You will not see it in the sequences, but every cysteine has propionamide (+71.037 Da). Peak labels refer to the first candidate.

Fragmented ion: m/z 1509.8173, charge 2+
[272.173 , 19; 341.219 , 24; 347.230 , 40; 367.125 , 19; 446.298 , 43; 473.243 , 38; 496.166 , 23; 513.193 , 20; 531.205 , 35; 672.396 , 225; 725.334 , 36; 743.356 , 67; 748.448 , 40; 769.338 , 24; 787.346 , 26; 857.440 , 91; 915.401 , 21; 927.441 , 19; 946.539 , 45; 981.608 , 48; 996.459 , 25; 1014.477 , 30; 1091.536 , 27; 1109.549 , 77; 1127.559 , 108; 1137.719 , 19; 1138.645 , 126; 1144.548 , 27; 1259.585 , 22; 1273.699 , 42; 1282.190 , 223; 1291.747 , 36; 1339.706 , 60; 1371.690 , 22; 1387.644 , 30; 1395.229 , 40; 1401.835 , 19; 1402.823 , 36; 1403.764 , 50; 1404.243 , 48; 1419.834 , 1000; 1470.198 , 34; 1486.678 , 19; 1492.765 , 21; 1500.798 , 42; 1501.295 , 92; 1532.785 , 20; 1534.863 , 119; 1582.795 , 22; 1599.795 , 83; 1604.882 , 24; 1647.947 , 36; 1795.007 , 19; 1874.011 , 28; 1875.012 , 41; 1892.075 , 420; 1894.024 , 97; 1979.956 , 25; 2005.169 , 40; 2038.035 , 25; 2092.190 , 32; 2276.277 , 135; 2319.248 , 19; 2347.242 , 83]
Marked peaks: 347.23 (y3 +SIK), 446.30 (y4 +V), 672.40 (y6 +PE), 981.61 (y9 +PLV), 1137.72 (y10 +R), 1419.83 (y13 +PNA), 1534.86 (y14 +D), 1647.95 (y15 +L), 1795.01 (y16 +F), 1892.08 (y17 +P), 946.54 (y17 2+), 2005.17 (y18 +L), 2092.19 (y19 +S), 2276.28 (y21 +PS), 1138.65 (y21 2+), 1282.19 (y24 2+ +GTE), 1339.71 (y25 2+ +N[+0.9840]), 341.22 (b3 +LVQ), 743.36 (b7), 927.44 (b9 +PS), 1014.48 (b10 +S), 1127.56 (b11 +L), 1371.69 (b13 +PF), 1599.80 (b15 +LD), 2038.04 (b19), 2347.24 (b22 +PLV), 1401.84 (y13-H2O), 1402.82 (y13-NH3), 1273.70 (y24-NH3 2+), 1395.23 (y26-NH3 2+), 996.46 (b10-H2O), 1109.55 (b11-H2O), 2319.25 (a22), 1500.80 (p-H2O 2+), 1501.30 (p-NH3 2+), 473.24 (internal PFLD)
Leading candidate: LVQN[+0.9840]GTEPSSLPFLDPNARPLVPEVSIK
Estimated probability: 98%
PTMs: deamidation on N4
Calculated mass: 3017.6074 Da
Precursor mass error: +4.2 ppm
Matched intensity: 79%
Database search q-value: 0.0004
Neutral mass: 3017.620 Da
Order taken from the database: L1-Q3, G5-E7, P8-S9, P16-A18, P20-V22, P23-E24, S26-K28

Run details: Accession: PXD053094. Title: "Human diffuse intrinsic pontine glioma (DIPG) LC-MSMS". The sample was sourced from Homo sapiens. The sample: material: anti-Flag immunoprecipitate from whole-cell lysate; extract: Flag affinity pull-down, SDS-PAGE gel bands. Proteolysis was carried out with trypsin. Acquisition details: instrument Q Exactive HF, fragmentation HCD.